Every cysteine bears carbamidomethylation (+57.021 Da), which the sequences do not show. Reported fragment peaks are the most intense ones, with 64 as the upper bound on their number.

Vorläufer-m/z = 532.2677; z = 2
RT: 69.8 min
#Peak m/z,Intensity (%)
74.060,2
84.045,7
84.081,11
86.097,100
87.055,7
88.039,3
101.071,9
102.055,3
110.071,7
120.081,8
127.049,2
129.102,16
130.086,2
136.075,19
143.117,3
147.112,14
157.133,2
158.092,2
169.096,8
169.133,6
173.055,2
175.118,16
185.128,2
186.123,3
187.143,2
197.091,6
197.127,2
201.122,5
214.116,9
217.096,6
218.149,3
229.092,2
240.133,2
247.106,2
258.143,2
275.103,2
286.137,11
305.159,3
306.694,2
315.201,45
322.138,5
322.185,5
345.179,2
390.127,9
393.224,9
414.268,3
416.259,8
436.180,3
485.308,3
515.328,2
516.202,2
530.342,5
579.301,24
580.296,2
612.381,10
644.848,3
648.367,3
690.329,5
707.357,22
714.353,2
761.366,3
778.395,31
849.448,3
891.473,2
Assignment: GDIAQWAFR (prob. 0.99)
PTMs: none
Elemental formula: C49H70N14O13
Share of listed intensity explained: 52%
Bond coverage: 7 of 8
Matched peaks:
84.045,imm(Q-NH3)
86.097,imm(L/I)
88.039,imm(D)
101.071,imm(Q)
120.081,imm(F)
157.133,internal-IA-CO
158.092,y1-NH3
173.055,b2
175.118,y1
185.128,internal-IA
258.143,a3
286.137,b3
305.159,y2-NH3
322.185,y2
393.224,y3
579.301,y4
690.329,y5-NH3
707.357,y5
761.366,y6-NH3
778.395,y6
891.473,y7

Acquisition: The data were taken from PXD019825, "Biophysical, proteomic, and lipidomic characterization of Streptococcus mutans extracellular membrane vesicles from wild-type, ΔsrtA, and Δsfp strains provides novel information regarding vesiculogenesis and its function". This one is from Streptococcus mutans serotype C. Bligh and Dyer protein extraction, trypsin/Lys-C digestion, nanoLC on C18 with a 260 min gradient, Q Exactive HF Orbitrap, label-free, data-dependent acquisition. Sample conditions: material: cytoplasmic membrane; medium: Terleckyj defined medium; genotype: srtA deletion. Peptides were produced with trypsin as the protease. Acquisition was done on Q Exactive HF.